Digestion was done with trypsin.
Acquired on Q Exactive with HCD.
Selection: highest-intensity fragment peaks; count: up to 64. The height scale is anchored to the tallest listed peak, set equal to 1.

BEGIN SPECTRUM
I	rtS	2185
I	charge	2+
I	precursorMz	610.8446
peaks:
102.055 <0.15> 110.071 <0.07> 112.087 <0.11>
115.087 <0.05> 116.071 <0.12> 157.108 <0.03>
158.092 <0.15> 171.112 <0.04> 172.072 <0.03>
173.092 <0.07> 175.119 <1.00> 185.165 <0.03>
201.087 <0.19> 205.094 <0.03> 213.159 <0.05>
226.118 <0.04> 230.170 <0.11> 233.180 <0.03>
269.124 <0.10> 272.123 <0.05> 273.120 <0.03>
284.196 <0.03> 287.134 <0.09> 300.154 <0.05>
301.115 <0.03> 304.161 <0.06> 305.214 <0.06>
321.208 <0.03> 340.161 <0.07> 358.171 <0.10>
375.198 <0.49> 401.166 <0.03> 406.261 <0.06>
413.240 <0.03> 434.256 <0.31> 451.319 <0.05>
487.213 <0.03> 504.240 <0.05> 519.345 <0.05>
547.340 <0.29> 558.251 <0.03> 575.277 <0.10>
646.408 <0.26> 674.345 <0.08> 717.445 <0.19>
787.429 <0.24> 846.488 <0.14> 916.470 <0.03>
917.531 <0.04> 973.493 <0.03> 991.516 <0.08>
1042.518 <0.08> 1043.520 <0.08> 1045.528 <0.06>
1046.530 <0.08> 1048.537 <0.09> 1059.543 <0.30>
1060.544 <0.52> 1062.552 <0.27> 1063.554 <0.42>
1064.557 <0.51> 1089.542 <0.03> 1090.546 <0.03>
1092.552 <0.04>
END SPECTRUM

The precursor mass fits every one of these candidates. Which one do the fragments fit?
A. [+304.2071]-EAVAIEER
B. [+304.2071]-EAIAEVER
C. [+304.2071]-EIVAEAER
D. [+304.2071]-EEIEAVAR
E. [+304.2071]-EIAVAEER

Answer: C

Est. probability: 99%
Interpreted peaks:
102.055  immonium E
112.087  immonium R-NH3
157.108  y(1)-H2O+
158.092  y(1)-NH3+
171.112  int VA
173.092  int AE-CO
175.119  y(1)+
185.165  int IV-CO
201.087  int AE
213.159  int IV
272.123  int AEA
284.196  int IVA
287.134  y(2)-NH3+
300.154  int VAE
304.161  y(2)+
305.214  cleaved tag
358.171  y(3)-NH3+
375.198  y(3)+
401.166  int AEAE
406.261  a(1)+
413.240  int IVAE
434.256  b(1)+
487.213  y(4)-NH3+
504.240  y(4)+
519.345  a(2)+
547.340  b(2)+
558.251  y(5)-NH3+
575.277  y(5)+
646.408  b(3)+
674.345  y(6)+
717.445  b(4)+
787.429  y(7)+
846.488  b(5)+
917.531  b(6)+